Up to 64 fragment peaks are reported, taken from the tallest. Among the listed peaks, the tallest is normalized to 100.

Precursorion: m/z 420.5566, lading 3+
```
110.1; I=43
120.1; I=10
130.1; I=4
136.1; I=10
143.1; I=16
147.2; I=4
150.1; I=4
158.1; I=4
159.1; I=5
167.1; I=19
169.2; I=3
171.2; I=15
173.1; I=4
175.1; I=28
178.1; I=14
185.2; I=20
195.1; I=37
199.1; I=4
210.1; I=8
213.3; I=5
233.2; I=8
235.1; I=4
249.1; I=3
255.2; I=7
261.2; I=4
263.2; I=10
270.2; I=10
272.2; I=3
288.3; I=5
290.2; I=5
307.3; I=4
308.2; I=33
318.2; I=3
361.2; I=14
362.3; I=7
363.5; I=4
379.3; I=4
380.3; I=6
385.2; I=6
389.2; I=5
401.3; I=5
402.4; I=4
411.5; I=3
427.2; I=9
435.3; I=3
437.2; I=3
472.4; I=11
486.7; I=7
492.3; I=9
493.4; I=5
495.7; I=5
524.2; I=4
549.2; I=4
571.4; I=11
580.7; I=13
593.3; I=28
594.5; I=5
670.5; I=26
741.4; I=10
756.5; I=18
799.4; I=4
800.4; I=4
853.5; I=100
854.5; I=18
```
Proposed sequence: VLGHPYGFVDR, probability 99%
Modifications: none | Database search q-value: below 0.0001 | Measured neutral mass: 1258.648 Da
Labelled peaks: 110.1: imm H, 120.1: imm F, 136.1: imm Y, 175.1: y1, 185.2: a2, 195.1: y3^2 or b2-H2O, 213.3: b2, 270.2: b3, 272.2: y2-H2O, 290.2: y2, 427.2: y7^2, 495.7: y8^2, 580.7: y10^2, 593.3: y5, 594.5: y5 13C, 756.5: y6, 853.5: y7, 854.5: y7 13C

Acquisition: Origin (species): Salmonella phage SPN3US. Cells pelleted, boiled in SDS buffer, separated on 12% SDS-PAGE, each lane cut into six slices, reduced (TCEP), alkylated (iodoacetamide), trypsin digested in gel; HPLC-ESI-MS/MS on Orbitrap Fusion Lumos. Conditions of this sample: material: cells; medium: M9CA medium with glucose. The proteins had been digested by trypsin. Acquired on Orbitrap Fusion Lumos. Expect fragment mass errors of up to 0.5 m/z.